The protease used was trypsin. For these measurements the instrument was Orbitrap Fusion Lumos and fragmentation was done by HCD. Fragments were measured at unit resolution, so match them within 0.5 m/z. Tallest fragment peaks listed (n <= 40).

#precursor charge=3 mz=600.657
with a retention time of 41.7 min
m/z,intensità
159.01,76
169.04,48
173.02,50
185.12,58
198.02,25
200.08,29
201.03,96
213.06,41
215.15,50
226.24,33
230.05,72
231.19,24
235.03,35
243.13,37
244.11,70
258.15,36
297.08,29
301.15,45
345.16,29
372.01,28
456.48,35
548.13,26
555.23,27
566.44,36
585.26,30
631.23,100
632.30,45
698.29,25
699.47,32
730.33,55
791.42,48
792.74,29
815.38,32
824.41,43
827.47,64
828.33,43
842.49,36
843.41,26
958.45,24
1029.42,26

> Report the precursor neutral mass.
1798.949 Da, obtained as 3 × (m/z − 1.00728).

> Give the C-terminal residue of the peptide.
Lysine, K.

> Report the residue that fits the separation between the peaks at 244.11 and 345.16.
Measured gap 101.05 versus residue mass 101.05: a match to threonine (T).

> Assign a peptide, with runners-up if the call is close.
SAAELEKLMPVSAQTPK (confidence 0.99)

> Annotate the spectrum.
y2 +PK = 244.11, y3 +T = 345.16, y3(2+) = 173.02, y6 +SAQ = 631.23, y7 +V = 730.33, y9 +MP = 958.45, y15(3+) = 548.13, b2 +SA = 159.01, b3 +A = 230.05, b8 = 842.49, b11(2+) +MPV = 585.26, y8 or b16(2+) = 827.47, y6 M+1 = 632.30

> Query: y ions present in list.
y2, y3, y6, y7, y9 and y15.

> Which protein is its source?
M-phase phosphoprotein 8 (MPHOSPH8, Q99549), residues 371 to 387.